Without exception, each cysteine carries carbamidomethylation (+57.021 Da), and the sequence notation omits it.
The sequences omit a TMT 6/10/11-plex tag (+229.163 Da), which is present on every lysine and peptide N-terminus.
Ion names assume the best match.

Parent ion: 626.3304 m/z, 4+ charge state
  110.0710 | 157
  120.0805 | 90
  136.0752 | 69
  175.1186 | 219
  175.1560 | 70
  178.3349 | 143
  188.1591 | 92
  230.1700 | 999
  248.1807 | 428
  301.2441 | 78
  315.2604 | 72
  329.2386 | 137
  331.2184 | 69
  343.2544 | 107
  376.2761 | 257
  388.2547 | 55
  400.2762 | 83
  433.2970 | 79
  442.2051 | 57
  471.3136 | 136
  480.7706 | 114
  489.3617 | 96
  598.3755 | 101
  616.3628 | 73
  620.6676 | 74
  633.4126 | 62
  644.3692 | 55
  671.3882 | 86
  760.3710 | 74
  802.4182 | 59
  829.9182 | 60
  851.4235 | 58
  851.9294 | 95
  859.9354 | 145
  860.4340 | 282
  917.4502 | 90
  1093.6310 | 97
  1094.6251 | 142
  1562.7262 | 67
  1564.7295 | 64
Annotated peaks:
y1 +R: 175.1186
y2 +R: 331.2184
y14^2: 851.9294
b1 +L: 343.2544
b2 +Q: 471.3136
b4 +AE: 671.3882
b12^2: 829.9182
a1: 315.2604
whole tag: 230.1700
Assignment: LQAEEETRLCAQEAEALRR 0.90
Mods: only the fixed ones | Formula: C100[13C]4H177N32[15N]O36S | Precursor error: +2.6 ppm | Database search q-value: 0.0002 | Organism: Homo sapiens

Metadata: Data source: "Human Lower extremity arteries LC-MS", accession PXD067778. Derived from Homo sapiens. The study screens proteins in lower extremity arteries from patients with type 2 diabetes and from non-diabetic controls to find therapeutic targets for diabetic vascular complications. Three diabetic and three control artery samples, obtained at amputation, were labelled with a 6-plex TMT and measured together in repeated injections. Sample conditions: material: lower extremity artery. Digestion protease: trypsin. Fragmentation was carried out by HCD, with TripleTOF 5600 as the instrument.